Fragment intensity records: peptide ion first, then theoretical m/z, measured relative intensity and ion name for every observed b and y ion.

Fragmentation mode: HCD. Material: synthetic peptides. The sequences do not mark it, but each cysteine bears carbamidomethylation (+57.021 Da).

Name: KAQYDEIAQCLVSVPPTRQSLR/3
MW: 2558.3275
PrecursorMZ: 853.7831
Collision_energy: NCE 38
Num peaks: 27
175.119 999 y1
200.139 197 b2
288.203 136 y2
328.198 185 b3
375.235 74 y3
477.778 382 y8²⁺
491.261 62 b4
503.294 86 y4
527.312 111 y9²⁺
570.828 197 y10²⁺
606.288 74 b5
620.362 99 y11²⁺
676.904 86 y12²⁺
735.331 99 b6
756.919 259 y13²⁺
820.949 210 y14²⁺
848.415 123 b7
856.467 752 y15²⁺
857.495 123 y7
913.009 308 y16²⁺
954.548 370 y8
977.531 543 y17²⁺
1035.044 419 y18²⁺
1116.576 518 y19²⁺
1140.648 74 y10
1180.605 148 y20²⁺
1216.124 308 y21²⁺

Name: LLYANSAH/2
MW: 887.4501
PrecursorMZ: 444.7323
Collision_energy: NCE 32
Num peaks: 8
156.077 999 y1
227.114 300 y2
227.175 340 b2
314.146 210 y3
428.189 300 y4
499.226 519 y5
662.289 869 y6
775.373 180 y7

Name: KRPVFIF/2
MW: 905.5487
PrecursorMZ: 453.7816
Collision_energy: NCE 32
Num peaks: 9
166.086 400 y1
279.170 100 y2
285.203 80 b2
314.700 170 b5²⁺
371.242 50 b6²⁺
481.325 140 b4
622.360 10 y5
628.393 999 b5
741.477 270 b6

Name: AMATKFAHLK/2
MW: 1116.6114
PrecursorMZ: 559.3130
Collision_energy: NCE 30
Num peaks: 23
147.113 470 y1
203.085 899 b2
260.197 390 y2
274.122 250 b3
372.232 120 y6²⁺
375.170 110 b4
397.256 240 y3
422.756 210 y7²⁺
429.718 440 b8²⁺
458.274 799 y8²⁺
468.293 220 y4
486.260 110 b9²⁺
503.265 20 b5
523.794 519 y9²⁺
615.361 609 y5
650.333 90 b6
721.370 110 b7
743.456 420 y6
844.504 589 y7
858.429 320 b8
915.541 999 y8
971.513 200 b9
1046.582 60 y9

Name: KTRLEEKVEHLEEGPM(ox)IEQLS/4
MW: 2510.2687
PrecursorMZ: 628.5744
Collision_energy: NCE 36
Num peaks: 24
106.050 170 y1
110.071 210 Imm-H
167.117 10 b4³⁺
219.134 150 y2
347.193 20 y3
443.261 10 b7²⁺
455.261 10 b11³⁺
498.275 50 b12³⁺
541.290 40 b13³⁺
557.317 40 b9²⁺
560.297 539 b14³⁺
592.648 380 b15³⁺
625.846 70 b10²⁺
628.378 999 b5
641.660 400 b16³⁺
679.354 30 b17³⁺
682.388 50 b11²⁺
746.910 70 b12²⁺
811.431 90 b13²⁺
839.942 360 b14²⁺
888.468 20 b15²⁺
961.986 230 b16²⁺
1018.528 20 b17²⁺
1083.049 20 b18²⁺

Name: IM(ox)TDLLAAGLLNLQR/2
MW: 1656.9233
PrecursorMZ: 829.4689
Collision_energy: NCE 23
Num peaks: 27
175.119 110 y1
261.127 280 b2
303.178 140 y2
362.174 60 b3
416.262 70 y3
477.201 210 b4
530.305 310 y4
590.285 350 b5
643.389 230 y5
703.370 340 b6
756.473 100 y6
772.927 60 y14²⁺
774.407 260 b7
813.494 889 y7
845.444 310 b8
884.531 749 y8
902.465 90 b9
955.568 999 y9
1015.549 140 b10
1068.652 450 y10
1128.633 110 b11
1181.736 160 y11
1242.676 20 b12
1296.763 70 y12
1355.760 60 b13
1397.811 400 y13
1483.819 50 b14

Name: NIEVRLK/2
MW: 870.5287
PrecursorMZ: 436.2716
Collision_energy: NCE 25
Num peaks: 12
147.113 20 y1
228.134 180 b2
260.197 10 y2
322.708 20 y5²⁺
357.177 40 b3
379.250 150 y6²⁺
416.298 40 y3
515.366 190 y4
612.346 10 b5
644.409 999 y5
725.430 20 b6
757.493 30 y6

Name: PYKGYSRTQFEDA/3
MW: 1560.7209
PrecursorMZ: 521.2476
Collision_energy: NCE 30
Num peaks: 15
205.082 949 y2
261.123 360 b2
334.124 30 y3
389.218 140 b3
426.722 50 b7²⁺
446.240 50 b4
477.246 50 b8²⁺
481.193 20 y4
541.275 829 b9²⁺
609.303 40 b5
614.809 859 b10²⁺
679.330 989 b11²⁺
732.841 30 y12²⁺
736.844 999 b12²⁺
1081.542 30 b9